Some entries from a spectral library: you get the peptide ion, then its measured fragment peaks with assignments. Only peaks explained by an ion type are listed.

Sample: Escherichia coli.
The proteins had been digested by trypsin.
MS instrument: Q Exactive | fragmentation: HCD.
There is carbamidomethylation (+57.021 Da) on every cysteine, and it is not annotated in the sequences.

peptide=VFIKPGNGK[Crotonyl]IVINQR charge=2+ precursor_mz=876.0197
[101.072, 2] = imm(Q)
[120.081, 7] = imm(F)
[175.119, 13] = y1
[219.149, 19] = a2
[242.186, 24] = int(IK)
[247.144, 68] = b2
[254.152, 3] = int(GK[Crotonyl])
[303.180, 2] = y2
[360.228, 9] = b3
[389.258, 2] = int(FIK)
[417.218, 5] = y3
[522.270, 2] = int(PGNGK[Crotonyl])
[530.305, 6] = y4
[585.378, 2] = b5
[623.855, 2] = y11-NH3++
[629.373, 5] = y5
[632.363, 14] = y11++
[687.903, 2] = y12-NH3++
[696.409, 18] = y12++
[742.457, 3] = y6
[752.957, 3] = y13++
[753.458, 3] = y13++ isotope
[826.489, 2] = y14++
[867.509, 3] = precursor-NH3++
[995.605, 4] = y8
[1109.649, 2] = y9
[1166.671, 7] = y10
[1246.691, 6] = y11-NH3
[1263.719, 100] = y11
[1391.815, 5] = y12
[1504.895, 2] = y13
Posterior probability: 99%

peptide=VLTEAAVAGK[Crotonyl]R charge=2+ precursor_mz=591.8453
[175.119, 29] = y1
[185.165, 88] = a2
[203.103, 19] = int(TE-CO)
[213.086, 5] = int(TE-H2O)
[213.160, 60] = b2
[215.139, 6] = int(LT)
[231.098, 32] = int(TE)
[296.196, 12] = b3-H2O
[302.135, 25] = int(TEA)
[314.209, 13] = b3
[325.187, 5] = int(AGK[Crotonyl])
[354.214, 3] = y2-NH3
[373.171, 13] = int(TEAA)
[411.235, 6] = y3-NH3
[425.243, 4] = b4-H2O
[428.264, 35] = y3
[482.272, 7] = y4-NH3
[499.298, 84] = y4
[567.314, 5] = b6-H2O
[598.368, 68] = y5
[669.405, 79] = y6
[740.442, 94] = y7
[869.484, 49] = y8
[970.531, 100] = y9
[1083.612, 6] = y10
Posterior probability: 99%

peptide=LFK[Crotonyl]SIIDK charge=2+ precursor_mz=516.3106
[120.081, 100] = imm(F)
[129.103, 42] = y1-H2O
[130.086, 39] = y1-NH3
[147.113, 54] = y1
[233.165, 39] = a2
[261.160, 7] = b2
[262.139, 19] = y2
[375.226, 9] = y3
[526.301, 6] = b4-H2O
[575.340, 20] = y5
[771.463, 26] = y6
[918.533, 13] = y7
Posterior probability: 99%